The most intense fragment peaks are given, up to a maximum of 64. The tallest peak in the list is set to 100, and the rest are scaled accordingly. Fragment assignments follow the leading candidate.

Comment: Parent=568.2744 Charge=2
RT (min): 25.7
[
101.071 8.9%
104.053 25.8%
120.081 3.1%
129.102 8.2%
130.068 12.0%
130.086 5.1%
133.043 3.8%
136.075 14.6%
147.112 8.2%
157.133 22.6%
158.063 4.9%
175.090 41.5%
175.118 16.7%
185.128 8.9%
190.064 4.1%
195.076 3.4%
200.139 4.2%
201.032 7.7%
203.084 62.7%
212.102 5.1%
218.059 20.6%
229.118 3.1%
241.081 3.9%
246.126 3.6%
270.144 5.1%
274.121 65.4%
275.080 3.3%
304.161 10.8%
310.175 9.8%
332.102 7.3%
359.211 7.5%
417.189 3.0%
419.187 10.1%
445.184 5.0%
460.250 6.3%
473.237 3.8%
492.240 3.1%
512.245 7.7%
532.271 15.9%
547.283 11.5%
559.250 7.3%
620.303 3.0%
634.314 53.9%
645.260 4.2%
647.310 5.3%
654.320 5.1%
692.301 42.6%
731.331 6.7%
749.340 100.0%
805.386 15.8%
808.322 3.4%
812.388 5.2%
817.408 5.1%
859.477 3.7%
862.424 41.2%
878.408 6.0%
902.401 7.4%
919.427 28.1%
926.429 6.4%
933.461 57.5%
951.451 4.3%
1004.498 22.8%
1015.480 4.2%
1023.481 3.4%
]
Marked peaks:
mz,ion
175.118,y1 +R
304.161,y2 +E
460.250,y4 +GV
547.283,y5 +S
634.314,y6 +S
749.340,y7 +D
862.424,y8 +I
933.461,y9 +A
1004.498,y10 +A
203.084,b2 +MA
274.121,b3 +A
731.331,y7-H2O
175.090,a2
246.126,a3
157.133,int. AI-CO
185.128,int. AI
229.118,int. ID
104.053,imm(M)
Putative IDs:
1) MAAIDSSGVER - firm, 99%
Elemental formula: C45H78N14O18S | Theoretical neutral mass: 1134.5339 Da | Backbone bonds with an ion: 9 of 10 | Protein match: Proteasome subunit beta (LOC116299225, A0A6P8I584) | Location: 204-214 | Order not fixed by the main ion series: G8-V9
Likely co-fragmented peptide: GC[Carbamidomethyl]NLC[Carbamidomethyl]IDRE (2+), giving b2 218.059, b3 332.102, y3 419.187, b4 445.184, y4 532.271, y5 692.301, y6 805.386, y7 919.427

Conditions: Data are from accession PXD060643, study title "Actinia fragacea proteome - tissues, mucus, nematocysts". The sample material stems from Actinia fragacea. The sample: material: nematocysts; extract: SDT buffer protein extract, trypsin digest. Protease used: trypsin. Acquisition instrument: Q Exactive HF.